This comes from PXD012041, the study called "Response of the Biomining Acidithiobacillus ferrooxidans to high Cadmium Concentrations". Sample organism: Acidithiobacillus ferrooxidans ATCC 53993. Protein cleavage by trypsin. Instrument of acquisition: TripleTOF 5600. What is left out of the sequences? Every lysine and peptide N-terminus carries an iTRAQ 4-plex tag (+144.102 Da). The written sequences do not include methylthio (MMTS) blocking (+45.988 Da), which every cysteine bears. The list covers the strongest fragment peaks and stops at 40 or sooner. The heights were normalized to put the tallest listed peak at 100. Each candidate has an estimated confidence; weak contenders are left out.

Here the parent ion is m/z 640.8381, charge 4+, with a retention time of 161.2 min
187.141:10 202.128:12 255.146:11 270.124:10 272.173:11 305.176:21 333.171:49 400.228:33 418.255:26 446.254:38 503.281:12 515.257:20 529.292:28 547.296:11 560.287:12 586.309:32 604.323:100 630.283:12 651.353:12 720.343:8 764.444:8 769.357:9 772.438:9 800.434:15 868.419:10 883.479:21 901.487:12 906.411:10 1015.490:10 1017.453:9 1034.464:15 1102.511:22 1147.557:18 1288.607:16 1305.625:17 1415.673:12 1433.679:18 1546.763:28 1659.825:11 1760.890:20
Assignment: GMLTGPVTILQWSFVRDDQPR
Confidence: 0.99
Chemical formula: C112[13C]3H182N31[15N]O32S; Calculated monoisotopic mass: 2559.3390 Da; Error: -6.1 ppm; Share of listed intensity explained: 84%; Organism: Acidithiobacillus ferrooxidans
Matched peaks:
ion	m/z
b1	202.128
y2-17	255.146
y2	272.173
a2	305.176
b2	333.171
y3	400.228
a3	418.255
b3	446.254
y4	515.257
b4-18	529.292
b4	547.296
y9^2	560.287
b5-18	586.309
b5	604.323
y5	630.283
y6-17	769.357
b7	800.434
y7-17	868.419
b8-18	883.479
b8	901.487
y8-17	1015.490
y9-17	1102.511
y10-17	1288.607
y10	1305.625
y11-18	1415.673
y11	1433.679
y12	1546.763
y13	1659.825
y14	1760.890